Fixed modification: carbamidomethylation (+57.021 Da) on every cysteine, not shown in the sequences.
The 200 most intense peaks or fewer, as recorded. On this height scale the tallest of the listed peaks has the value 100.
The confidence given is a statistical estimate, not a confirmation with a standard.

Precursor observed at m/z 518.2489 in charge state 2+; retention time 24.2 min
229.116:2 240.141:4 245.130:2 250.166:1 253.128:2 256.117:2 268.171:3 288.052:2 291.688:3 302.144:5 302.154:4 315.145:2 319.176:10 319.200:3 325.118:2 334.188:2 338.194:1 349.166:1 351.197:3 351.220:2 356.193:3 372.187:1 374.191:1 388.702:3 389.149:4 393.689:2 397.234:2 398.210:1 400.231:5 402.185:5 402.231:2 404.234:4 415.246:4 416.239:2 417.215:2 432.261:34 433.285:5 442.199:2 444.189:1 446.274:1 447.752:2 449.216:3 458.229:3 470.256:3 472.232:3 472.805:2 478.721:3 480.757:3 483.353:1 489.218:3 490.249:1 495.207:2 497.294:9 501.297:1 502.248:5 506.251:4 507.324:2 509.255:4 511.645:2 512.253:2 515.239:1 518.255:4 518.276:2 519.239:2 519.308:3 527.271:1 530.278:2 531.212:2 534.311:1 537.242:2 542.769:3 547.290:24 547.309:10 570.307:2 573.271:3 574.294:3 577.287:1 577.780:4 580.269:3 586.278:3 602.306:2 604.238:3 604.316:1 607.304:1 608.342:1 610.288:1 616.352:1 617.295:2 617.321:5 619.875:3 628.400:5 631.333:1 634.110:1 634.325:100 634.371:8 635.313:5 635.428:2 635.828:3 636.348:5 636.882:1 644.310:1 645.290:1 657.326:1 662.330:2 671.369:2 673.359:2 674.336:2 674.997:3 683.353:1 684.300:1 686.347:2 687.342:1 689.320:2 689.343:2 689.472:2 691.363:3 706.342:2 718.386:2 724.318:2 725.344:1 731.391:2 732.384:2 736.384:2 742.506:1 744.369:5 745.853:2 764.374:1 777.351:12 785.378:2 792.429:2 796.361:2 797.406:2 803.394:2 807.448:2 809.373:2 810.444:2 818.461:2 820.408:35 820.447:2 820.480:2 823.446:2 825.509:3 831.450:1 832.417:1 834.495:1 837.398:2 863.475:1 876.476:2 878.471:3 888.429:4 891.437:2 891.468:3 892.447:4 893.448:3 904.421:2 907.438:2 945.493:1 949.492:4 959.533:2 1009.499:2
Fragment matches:
319.176 → y(3)
432.261 → y(4)
547.290 → y(5)
634.325 → y(6)
820.408 → y(7)
891.437 → y(8)
402.185 → b(4)
489.218 → b(5)
604.238 → b(6)
245.130 → y(2)-NH3
302.144 → y(3)-NH3
617.295 → y(6)-NH3
509.255 → prec-H2O 2+
518.255 → prec 2+
389.149 → internal WSD
First choice: SGAWSDIGSR
How sure: high, 99%
PTMs: none
Monoisotopic mass: 1034.4781 Da
Mass error: +4.9 ppm
Cleavages seen: 6 of 9
Protein: Probable protein phosphatase 2C 22 (At2g25620, Q9SLA1)
Organism: Arabidopsis thaliana

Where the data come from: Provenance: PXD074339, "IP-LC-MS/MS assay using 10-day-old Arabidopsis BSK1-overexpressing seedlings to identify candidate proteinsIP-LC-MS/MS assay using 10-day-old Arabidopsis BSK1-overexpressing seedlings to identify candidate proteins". The sample is from Arabidopsis thaliana. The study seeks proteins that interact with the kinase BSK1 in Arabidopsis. Recorded for this sample: material: seedlings; time: 10 days; extract: anti-GFP immunoprecipitation. Enzyme used for proteolysis: trypsin. The mass spectrometer used was timsTOF Pro, with CID as the fragmentation method.